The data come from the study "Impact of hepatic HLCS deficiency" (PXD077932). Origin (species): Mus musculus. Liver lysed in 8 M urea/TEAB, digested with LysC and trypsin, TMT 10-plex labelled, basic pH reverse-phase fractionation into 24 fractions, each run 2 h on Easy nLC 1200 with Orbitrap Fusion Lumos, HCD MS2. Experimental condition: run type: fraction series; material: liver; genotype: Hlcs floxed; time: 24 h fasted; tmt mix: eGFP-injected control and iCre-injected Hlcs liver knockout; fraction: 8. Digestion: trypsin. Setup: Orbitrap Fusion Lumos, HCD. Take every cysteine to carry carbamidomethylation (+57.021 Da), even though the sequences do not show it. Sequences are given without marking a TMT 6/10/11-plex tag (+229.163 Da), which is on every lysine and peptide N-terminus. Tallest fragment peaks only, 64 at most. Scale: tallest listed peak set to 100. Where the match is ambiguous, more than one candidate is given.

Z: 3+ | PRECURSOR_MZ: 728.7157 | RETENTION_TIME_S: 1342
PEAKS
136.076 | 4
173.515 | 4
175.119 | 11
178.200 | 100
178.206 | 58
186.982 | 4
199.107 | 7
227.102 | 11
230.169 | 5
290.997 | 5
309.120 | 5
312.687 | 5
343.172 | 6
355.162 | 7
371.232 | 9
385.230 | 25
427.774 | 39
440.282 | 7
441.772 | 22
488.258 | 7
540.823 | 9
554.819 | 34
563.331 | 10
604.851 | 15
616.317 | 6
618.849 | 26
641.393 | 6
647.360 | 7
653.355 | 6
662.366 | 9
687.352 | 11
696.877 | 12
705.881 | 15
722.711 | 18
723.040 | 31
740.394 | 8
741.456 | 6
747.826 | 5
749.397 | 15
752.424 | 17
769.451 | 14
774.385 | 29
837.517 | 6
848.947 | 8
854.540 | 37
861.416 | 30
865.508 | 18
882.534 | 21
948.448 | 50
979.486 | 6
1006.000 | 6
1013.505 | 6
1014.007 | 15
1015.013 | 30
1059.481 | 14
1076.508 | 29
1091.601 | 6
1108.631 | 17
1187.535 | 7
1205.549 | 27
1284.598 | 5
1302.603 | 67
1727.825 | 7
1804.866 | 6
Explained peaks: 175.119 y1 +R; 488.258 y4 +QNA; 616.317 y5 +Q; 687.352 y6 +A; 774.385 y7 +S; 861.416 y8 +S; 948.448 y9 +S; 1076.508 y10 +Q; 1205.549 y11 +E; 1302.603 y12 +P; 1727.825 y16; 641.393 b4; 769.451 b5 +Q; 385.230 b5++; 882.534 b6 +L; 441.772 b6++; 1108.631 b8 +PE; 554.819 b8++; 618.849 b9++ +Q; 662.366 b10++ +S; 705.881 b11++ +S; 749.397 b12++ +S; 848.947 b14++ +AQ; 343.172 y3-NH3; 1059.481 y10-NH3; 1187.535 y11-H2O; 1284.598 y12-H2O; 440.282 b2-NH3; 312.687 b4-NH3++; 752.424 b5-NH3; 865.508 b6-NH3; 1091.601 b8-NH3; 653.355 b10-H2O++; 696.877 b11-H2O++; 740.394 b12-H2O++; 741.456 a5; 854.540 a6; 722.711 parent-H2O+++; 723.040 parent-NH3+++; 199.107 int. PE-CO; 227.102 int. PE; 355.162 int. PEQ; 230.169 whole tag
Rank 1: ARPSQLPEQSSSAQQNAR
ID confidence: firm, 99%
Other contenders: nothing close
Monoisotopic mass: 2183.1246 Da
Precursor error: +0.3 ppm
Protein's organism: Mus musculus